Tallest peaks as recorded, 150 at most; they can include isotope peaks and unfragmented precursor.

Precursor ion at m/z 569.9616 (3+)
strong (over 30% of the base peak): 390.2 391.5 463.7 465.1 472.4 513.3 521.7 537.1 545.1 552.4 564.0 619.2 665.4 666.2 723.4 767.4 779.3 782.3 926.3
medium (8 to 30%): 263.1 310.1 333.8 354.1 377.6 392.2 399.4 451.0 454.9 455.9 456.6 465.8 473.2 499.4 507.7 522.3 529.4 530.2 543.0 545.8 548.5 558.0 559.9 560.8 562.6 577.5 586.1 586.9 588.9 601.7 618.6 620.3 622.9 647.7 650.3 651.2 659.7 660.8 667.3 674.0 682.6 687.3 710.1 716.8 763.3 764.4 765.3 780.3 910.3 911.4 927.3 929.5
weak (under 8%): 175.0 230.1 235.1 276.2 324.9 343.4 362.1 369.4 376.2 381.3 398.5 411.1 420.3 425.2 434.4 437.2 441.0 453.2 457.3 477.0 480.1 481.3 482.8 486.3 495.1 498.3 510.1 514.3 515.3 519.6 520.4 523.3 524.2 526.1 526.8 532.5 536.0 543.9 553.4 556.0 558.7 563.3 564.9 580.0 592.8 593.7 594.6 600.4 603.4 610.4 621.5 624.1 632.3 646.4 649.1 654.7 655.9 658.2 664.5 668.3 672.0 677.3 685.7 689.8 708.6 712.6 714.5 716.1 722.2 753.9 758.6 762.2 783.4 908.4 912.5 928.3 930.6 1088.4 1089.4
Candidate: (+229.16)-KNFYFLEM(+15.99)NTR (low, 55%); or K(+229.16)NFYFLEM(+15.99)NTR (low, 40%)
The doubt is over which residue is modified.
Protein: Propionyl-CoA carboxylase alpha chain, mitochondrial (PCCA, P05165); Protein positions: 343-353; Protein's organism: Homo sapiens
Peak labels under the best match: 175.0 y1, 276.2 y2, 310.1 b3²⁺, 333.8 y5²⁺, 390.2 y3 or y6²⁺, 463.7 y7²⁺, 465.1 b5²⁺, 521.7 b6²⁺, 537.1 y4, 545.1 y8²⁺, 564.0 parent-H2O³⁺, 618.6 y9²⁺, 619.2 b3, 620.3 b3 13C, 659.7 b8²⁺, 666.2 y5, 667.3 y5 13C, 716.8 b9²⁺, 767.4 b10²⁺, 779.3 y6, 780.3 y6 13C, 782.3 b4, 783.4 b4 13C, 911.4 b5-H2O, 912.5 b5-H2O 13C, 926.3 y7, 927.3 y7 13C, 929.5 b5, 930.6 b5 13C, 1089.4 y8

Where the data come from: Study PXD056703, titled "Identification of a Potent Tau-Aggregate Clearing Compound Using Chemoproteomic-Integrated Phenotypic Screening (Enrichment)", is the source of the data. Sample from Homo sapiens. Sample conditions: strain: SH-SY5Y; material: cell lysate; extract: streptavidin enrichment of probe-labelled proteins. The proteins were cleaved with trypsin. Fragment spectra were generated by CID and measured on Orbitrap Fusion Lumos. The fragment scans are low resolution (about ±0.5 m/z).